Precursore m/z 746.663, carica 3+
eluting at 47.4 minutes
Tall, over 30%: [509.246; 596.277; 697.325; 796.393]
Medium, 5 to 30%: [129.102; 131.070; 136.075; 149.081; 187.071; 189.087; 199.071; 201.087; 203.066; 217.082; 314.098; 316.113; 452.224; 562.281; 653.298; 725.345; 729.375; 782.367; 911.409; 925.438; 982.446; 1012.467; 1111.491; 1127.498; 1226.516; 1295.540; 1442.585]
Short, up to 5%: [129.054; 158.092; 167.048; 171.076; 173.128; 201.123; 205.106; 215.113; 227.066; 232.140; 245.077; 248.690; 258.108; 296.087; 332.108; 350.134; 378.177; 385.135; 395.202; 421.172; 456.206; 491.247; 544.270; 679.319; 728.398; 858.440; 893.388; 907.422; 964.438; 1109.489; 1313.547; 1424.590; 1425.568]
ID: KSSSTAYGEAEDSEVTSGGYGR
Confidence in the match: 0.99
Modifications: none
Formula: C91H140N26O40
Monoisotopic mass: 2236.9720 Da
Explained intensity: 90%
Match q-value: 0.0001
Protein match: Uncharacterized protein (AXG93_1998s1250, A0A176VPV7)
Position in protein: 270-291
Organism: Marchantia polymorpha
Neutral mass: 2236.967 Da
Assignments: y7 (697.325); y6 (596.277); y8 (796.393); y5 (509.246); b9 (911.409); b7 (725.345); b10 (982.446); b14 (1442.585); imm. Y (136.075); y9 (925.438); y4 (452.224); y10 (1012.467); b12 (1226.516); y11 (1127.498); b6 (562.281); int EA (201.087); b11 (1111.491); int EDS-H2O (314.098); int SE-H2O (199.071); b8 (782.367); int GE (187.071); int DS (203.066); b13-H2O (1295.540); int AED (316.113); int SE (217.082); int ST (189.087); y7-H2O (679.319); int EDS (332.108); y1-NH3 (158.092); int GEA (258.108); int YGE (350.134); int VT (201.123); b9++ (456.206); y2 (232.140); int ST-H2O (171.076); b6-H2O (544.270); int ED-H2O (227.066); b13 (1313.547); int ED (245.077); b5 (491.247); b10-H2O (964.438); y11-H2O (1109.489); int VT-CO (173.128); y3 (395.202); b14-NH3 (1425.568); b14-H2O (1424.590); y9-H2O (907.422); y3-NH3 (378.177); int AYGE (421.172); y2-NH3 (215.113)

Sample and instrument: Sampled organism(s): Marchantia polymorpha. The sample was digested using trypsin. Measured on Orbitrap Exploris 480 (HCD).